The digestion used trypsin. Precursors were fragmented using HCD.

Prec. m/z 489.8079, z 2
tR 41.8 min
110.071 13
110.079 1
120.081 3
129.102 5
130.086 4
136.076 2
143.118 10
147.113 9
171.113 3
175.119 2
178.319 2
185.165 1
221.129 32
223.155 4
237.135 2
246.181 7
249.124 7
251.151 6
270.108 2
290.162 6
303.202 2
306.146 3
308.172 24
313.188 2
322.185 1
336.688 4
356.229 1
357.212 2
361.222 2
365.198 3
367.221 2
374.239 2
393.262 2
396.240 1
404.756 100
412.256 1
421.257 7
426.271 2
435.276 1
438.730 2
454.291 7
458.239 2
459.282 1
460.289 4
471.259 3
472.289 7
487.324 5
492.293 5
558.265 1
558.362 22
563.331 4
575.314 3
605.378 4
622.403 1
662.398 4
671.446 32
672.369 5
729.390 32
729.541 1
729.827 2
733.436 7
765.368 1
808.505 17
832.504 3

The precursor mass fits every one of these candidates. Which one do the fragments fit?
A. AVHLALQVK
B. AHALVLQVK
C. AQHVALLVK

Chosen: A (AVHLALQVK). Per candidate, the matched b and y ions number 17 for A, 10 for B and 6 for C.

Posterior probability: 0.99
Annotation: {"110.071": "Imm-H", "129.102": "y1-H2O", "130.086": "y1-NH3", "143.118": "a2", "147.113": "y1", "171.113": "b2", "223.155": "int(HL-CO)", "237.135": "int(VH)", "246.181": "y2", "251.151": "int(HL)", "290.162": "b3-H2O", "308.172": "b3", "313.188": "int(ALQ)", "322.185": "int(HLA)", "356.229": "y3-H2O", "357.212": "y3-NH3", "367.221": "b7^2", "374.239": "y3", "393.262": "a4", "396.240": "y7-NH3^2", "404.756": "y7^2", "412.256": "int(ALQV)", "421.257": "b4", "426.271": "int(LALQ)", "454.291": "y8^2", "487.324": "y4", "492.293": "b5", "558.362": "y5", "605.378": "b6", "671.446": "y6", "733.436": "b7", "808.505": "y7", "832.504": "b8"}